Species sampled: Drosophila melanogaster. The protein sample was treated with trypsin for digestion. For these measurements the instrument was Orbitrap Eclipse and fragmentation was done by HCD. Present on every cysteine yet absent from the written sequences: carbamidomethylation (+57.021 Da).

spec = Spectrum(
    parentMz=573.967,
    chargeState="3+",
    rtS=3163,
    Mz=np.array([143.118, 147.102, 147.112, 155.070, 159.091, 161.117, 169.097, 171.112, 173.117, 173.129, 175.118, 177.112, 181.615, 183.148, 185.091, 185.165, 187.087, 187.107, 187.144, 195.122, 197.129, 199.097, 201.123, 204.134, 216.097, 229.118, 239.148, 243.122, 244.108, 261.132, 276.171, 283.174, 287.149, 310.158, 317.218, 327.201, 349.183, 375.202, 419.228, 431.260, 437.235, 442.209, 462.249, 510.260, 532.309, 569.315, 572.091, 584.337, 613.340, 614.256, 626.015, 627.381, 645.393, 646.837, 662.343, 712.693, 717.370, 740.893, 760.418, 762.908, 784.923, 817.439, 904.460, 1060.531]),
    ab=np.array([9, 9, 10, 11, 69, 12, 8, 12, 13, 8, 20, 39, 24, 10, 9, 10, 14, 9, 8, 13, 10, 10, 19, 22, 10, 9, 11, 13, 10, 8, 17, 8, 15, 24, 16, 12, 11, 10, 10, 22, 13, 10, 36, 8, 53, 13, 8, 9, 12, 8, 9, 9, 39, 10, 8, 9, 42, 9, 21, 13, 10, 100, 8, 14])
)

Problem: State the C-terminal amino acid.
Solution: Lysine (K).

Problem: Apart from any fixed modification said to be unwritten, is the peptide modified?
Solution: None.

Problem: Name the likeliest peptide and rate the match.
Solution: KFWPTGWGDLTNLGK (prob. 99%)

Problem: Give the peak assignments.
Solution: y8+ = 817.439; Imm-W = 159.091; y5+ = 532.309; b6+ = 717.370; y6+ = 645.393; b3+ = 462.249; y4+ = 431.260; y2+ = 204.134; y7+ = 760.418; internal DL-CO = 201.123; b2+ = 276.171; y3+ = 317.218; y10+ = 1060.531; internal LG = 171.112; internal WPTG = 442.209; internal GW = 244.108; internal TN = 216.097; y1+ = 147.112; internal DL = 229.118; internal LG-CO = 143.118; y2-NH3+ = 187.107; y6-H2O+ = 627.381; internal PTGWGD = 614.256